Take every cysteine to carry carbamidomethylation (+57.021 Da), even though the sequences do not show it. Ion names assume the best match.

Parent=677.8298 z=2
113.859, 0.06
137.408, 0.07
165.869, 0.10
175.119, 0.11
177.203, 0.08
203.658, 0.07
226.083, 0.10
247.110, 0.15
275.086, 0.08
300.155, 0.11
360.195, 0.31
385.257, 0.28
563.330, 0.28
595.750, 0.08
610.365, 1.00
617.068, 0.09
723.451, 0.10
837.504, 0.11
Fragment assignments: 610.365 is y5; 385.257 is y3; 837.504 is y7; 175.119 is y1; 723.451 is y6; 226.083 is b2-H2O
Ranked matches:
- ENNCNIPQPIR (confidence 0.99)
Modifications: only the fixed ones; Calculated mass: 1353.6459 Da; Precursor mass error: -0.7 ppm; Bond coverage: 5 of 10

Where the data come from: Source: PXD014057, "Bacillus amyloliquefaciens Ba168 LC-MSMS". Sample species: Bacillus amyloliquefaciens. Sample conditions: strain: Ba168 (CGMCC 6462); material: culture supernatant proteins; medium: inorganic nitrogen medium (glucose, ammonium sulfate); time: 72 h; extract: ammonium sulfate precipitate, tryptic digest. enzyme=trypsin. The peptides were measured on Q Exactive.